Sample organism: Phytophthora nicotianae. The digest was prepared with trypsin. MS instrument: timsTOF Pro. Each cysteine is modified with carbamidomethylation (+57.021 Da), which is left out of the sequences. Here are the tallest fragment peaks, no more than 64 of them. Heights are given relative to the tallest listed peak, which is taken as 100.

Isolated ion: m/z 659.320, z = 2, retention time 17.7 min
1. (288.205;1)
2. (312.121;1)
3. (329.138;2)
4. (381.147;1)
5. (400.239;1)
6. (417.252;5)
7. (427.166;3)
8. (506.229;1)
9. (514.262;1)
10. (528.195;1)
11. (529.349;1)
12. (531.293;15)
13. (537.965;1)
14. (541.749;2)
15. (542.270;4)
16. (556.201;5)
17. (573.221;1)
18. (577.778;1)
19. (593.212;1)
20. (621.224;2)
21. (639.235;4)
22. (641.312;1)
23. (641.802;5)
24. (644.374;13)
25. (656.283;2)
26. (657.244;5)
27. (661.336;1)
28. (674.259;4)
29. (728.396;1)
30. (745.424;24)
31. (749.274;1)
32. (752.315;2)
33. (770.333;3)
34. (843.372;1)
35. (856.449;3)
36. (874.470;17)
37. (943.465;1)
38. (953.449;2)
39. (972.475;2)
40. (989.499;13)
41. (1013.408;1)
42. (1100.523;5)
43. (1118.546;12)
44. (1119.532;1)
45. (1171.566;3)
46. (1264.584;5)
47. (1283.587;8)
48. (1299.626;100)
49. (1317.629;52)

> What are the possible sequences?
QAEDETLNELR
Confidence: very strong, 99%

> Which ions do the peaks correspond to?
288.205 is y2 | 312.121 is b3-NH3 | 417.252 is y3 | 514.262 is y4-NH3 | 531.293 is y4 | 556.201 is b5-NH3 | 573.221 is b5 | 644.374 is y5 | 657.244 is b6-NH3 | 674.259 is b6 | 728.396 is y6-NH3 | 745.424 is y6 | 770.333 is b7-NH3 | 856.449 is y7-H2O | 874.470 is y7 | 972.475 is y8-NH3 | 989.499 is y8 | 1013.408 is b9-NH3 | 1100.523 is y9-H2O | 1118.546 is y9 | 1171.566 is y10-H2O

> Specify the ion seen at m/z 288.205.
The peak at m/z 288.205 belongs to y2, i.e. the last 2 residues (LR), charge 1+.

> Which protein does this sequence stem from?
DUF1640 domain-containing protein (L914_06018, W2LGS9), residues 217 to 227 (shared; other genes: 2).

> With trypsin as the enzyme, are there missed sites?
None present.